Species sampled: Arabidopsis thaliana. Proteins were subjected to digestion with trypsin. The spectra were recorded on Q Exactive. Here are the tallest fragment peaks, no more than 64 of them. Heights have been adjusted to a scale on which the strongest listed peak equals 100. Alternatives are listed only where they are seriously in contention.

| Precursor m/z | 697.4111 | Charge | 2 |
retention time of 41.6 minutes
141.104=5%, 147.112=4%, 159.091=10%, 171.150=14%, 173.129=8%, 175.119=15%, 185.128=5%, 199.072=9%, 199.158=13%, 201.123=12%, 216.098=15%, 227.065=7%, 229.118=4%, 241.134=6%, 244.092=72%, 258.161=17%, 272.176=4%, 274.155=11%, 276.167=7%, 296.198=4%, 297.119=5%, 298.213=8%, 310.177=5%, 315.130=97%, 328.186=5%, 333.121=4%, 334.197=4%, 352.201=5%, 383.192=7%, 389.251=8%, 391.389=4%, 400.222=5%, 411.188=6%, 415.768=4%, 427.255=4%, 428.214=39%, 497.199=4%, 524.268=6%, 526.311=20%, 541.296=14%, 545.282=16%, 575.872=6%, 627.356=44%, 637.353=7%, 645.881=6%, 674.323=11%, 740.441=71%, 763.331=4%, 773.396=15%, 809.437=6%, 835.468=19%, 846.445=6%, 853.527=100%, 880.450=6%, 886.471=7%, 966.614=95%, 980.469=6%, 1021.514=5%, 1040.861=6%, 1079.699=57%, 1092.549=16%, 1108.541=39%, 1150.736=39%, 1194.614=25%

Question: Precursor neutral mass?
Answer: That works out to 1392.808 Da: (m/z − 1.00728) × 2.

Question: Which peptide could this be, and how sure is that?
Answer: NEALLLLTHLTR, almost certain

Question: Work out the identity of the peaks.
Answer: y1 175.119, y2 276.167, y3 389.251, y4 526.311, y5 627.356, y6 740.441, y7 853.527, y8 966.614, y9 1079.699, y10 1150.736, y10 2+ 575.872, b2 244.092, b3 315.130, b4 428.214, b5 541.296, y2-H2O 258.161, b2-NH3 227.065, b3-H2O 297.119, b4-NH3 411.188, b5-NH3 524.268, b6-NH3 637.353, a2 216.098, a4 400.222, AL internal 185.128, ALL internal 298.213, LTH internal 352.201, EALL internal 427.255

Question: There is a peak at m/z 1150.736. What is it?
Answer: m/z 1150.736 is labelled y10, which refers to the last 10 residues (ALLLLTHLTR), charge 1+.

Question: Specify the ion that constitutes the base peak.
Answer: m/z 853.527 is identified as y7, representing the last 7 residues (LLTHLTR), charge 1+.

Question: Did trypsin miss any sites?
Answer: It has none.